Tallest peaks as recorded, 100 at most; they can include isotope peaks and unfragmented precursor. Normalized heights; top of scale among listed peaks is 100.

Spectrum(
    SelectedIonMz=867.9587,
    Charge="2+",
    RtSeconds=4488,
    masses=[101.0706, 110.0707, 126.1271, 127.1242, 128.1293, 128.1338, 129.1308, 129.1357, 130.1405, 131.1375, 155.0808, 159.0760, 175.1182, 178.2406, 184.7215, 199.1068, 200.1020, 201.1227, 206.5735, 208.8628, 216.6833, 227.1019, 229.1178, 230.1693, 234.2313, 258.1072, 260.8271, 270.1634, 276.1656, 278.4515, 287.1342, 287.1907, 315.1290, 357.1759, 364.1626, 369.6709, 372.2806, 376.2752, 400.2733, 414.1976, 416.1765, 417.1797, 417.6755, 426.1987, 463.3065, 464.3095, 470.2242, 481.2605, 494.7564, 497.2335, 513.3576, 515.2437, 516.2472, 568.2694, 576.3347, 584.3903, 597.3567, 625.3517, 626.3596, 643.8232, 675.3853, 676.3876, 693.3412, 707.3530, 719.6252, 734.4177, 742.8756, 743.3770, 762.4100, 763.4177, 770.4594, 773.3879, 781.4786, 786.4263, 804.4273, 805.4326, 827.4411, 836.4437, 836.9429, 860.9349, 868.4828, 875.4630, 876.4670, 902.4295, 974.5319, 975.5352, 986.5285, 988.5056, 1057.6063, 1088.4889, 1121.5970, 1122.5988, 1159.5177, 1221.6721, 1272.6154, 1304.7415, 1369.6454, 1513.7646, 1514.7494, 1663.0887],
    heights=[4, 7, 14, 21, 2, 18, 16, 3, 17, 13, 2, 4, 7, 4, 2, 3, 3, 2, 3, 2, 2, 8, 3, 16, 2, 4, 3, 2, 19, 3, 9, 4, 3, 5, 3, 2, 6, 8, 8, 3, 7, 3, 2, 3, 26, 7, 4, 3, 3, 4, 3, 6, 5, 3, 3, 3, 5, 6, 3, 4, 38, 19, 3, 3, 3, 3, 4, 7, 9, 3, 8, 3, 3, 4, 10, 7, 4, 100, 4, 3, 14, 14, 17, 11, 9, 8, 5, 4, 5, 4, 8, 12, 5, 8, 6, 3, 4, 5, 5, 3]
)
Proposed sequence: TGQEVVFVAEPDSK(tmt)
Conf.: confident
Molecular formula: C74[13C]4H124N17[15N]O26; Explained intensity: 45%; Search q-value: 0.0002; Species: Felis catus; Residues the ladder does not order: T1-G2, P11-D12
Ions assigned:
101.0706: immonium Q
126.1271: reporter
127.1242: reporter
128.1293: reporter
128.1338: reporter
129.1308: reporter
129.1357: reporter
130.1405: reporter
131.1375: reporter
159.0760: b2
230.1693: intact tag
287.1342: b3
315.1290: int(GQE)
357.1759: int(QEV)
376.2752: y1
414.1976: int(GQEV)
416.1765: b4
417.1797: b4 isotope
463.3065: y2
464.3095: y2 isotope
497.2335: b5-18
515.2437: b5
675.3853: y4
676.3876: y4 isotope
743.3770: b7-18
804.4273: y5
805.4326: y5 isotope
875.4630: y6
974.5319: y7
975.5352: y7 isotope
1121.5970: y8
1272.6154: b12

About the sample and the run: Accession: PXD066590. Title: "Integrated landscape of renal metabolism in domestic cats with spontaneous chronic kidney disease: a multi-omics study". Sample origin: Felis catus. Recorded for this sample: material: kidney cortex. The peptides result from digestion with trypsin. Instrument: Orbitrap Fusion Lumos.